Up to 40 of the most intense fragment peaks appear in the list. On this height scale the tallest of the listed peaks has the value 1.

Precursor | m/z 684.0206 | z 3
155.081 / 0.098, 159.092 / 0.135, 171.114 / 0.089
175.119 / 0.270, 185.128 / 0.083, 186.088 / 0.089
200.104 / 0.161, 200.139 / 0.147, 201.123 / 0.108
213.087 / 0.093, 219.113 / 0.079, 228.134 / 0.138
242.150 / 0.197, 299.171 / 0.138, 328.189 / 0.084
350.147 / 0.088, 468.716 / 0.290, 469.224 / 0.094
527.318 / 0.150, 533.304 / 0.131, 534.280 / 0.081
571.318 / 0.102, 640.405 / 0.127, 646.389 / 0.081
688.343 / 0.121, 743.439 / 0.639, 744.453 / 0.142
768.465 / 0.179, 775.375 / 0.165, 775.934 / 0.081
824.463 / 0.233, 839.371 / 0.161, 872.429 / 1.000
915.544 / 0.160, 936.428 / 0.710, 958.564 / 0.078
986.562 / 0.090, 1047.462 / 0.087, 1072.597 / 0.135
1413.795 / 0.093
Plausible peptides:
1. AKDVLLQFAQPSAM[Oxidation]EMVR 0.90
2. AKDVLLQFAQPSAMEM[Oxidation]VR 0.10
Mods: oxidation on M14
Elemental formula: C89H148N24O27S2
Calculated mass: 2049.0387 Da
Precursor error: +0.6 ppm
Matched intensity: 54%
Bonds covered: 10 of 17
Protein match: Exoribonuclease II (RNB)-family protein (Rmet_3056, Q1LIU8)
Position in protein: 38-55
Taxon: Cupriavidus metallidurans
Stretches of unproven order: A1-K2, D3-L5, S12-M14, E15-V17
Annotation (best match):
175.119,y1
534.280,y4
839.371,y7
936.428,y8
468.716,y8^2+
200.139,b2
527.318,b5
640.405,b6
768.465,b7
915.544,b8
986.562,b9
688.343,y6-CH4SO
775.375,y7-CH4SO
872.429,y8-CH4SO
1047.462,y9-NH3
328.189,internal DVL
Probably co-isolated: LGQAETENLMPHDLINSKPISSAIR (4+), giving b2 171.114, b3 299.171, y5 533.304, y6 646.389, y7 743.439, y9 958.564

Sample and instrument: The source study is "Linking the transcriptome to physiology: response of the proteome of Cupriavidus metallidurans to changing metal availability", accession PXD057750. The sample analysed here came from Cupriavidus metallidurans CH34. Cupriavidus metallidurans CH34 and its plasmid-free derivative AE104 were challenged with a toxic metal mix or starved of metals with EDTA and compared with untreated controls. Label-free bottom-up proteomics measured the proteome changes after 3 hours (1.5 cell duplications), in soluble and membrane fractions. Conditions of this sample: medium: Tris-buffered mineral salt medium with sodium gluconate. Digestion enzyme: trypsin. Note that the data were acquired on Orbitrap Exploris 480 with HCD fragmentation.